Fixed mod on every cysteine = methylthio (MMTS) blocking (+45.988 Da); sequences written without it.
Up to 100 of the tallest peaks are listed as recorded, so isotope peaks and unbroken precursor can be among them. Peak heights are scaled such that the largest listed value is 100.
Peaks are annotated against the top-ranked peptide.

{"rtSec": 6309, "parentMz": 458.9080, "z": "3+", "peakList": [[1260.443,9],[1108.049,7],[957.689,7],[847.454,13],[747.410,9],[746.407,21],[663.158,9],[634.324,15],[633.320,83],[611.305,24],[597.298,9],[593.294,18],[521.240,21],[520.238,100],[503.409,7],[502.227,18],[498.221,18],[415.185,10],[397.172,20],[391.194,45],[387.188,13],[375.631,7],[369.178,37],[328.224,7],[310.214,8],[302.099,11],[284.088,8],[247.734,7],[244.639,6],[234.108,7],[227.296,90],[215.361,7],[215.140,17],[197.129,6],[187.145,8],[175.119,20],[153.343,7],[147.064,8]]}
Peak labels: y1+ +R 175.119, y3+ +SE 391.194, y4+ +E 520.238, y5+ +L 633.320, y6+ +L 746.407, y7+ +T 847.454, b3+ +EGD 302.099, b4+ +I 415.185, y4-H2O+ 502.227, b3-H2O+ 284.088, b4-H2O+ 397.172, b6-H2O+ 611.305, a4+ 387.188, internal LT-CO 187.145, internal LT-H2O 197.129, internal LT 215.140, internal ILT-H2O 310.214, internal ILT 328.224, y4+ M+1 521.240, y5+ M+1 634.324, y6+ M+1 747.410
Assignment: EGDILTLLESER (prob. 99%)
Chemical formula: C58H99N15O23
Theoretical neutral mass: 1373.7038 Da
Error: -1.2 ppm
Matched intensity: 65%
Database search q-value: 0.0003
Observed mass: 1373.702 Da
Residues whose order the peaks leave open: E1-D3, S10-E11

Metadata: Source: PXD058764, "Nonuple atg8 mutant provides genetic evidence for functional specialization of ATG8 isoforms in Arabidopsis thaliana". Species of origin: Arabidopsis thaliana. Conditions of this sample: strain: Col-0; material: seedlings, 7-day-old; extract: streptavidin pull-down of biotinylated proteins, on-bead trypsin digest. Protease for the digest: trypsin. Spectra from Orbitrap Exploris 480, fragmentation method HCD.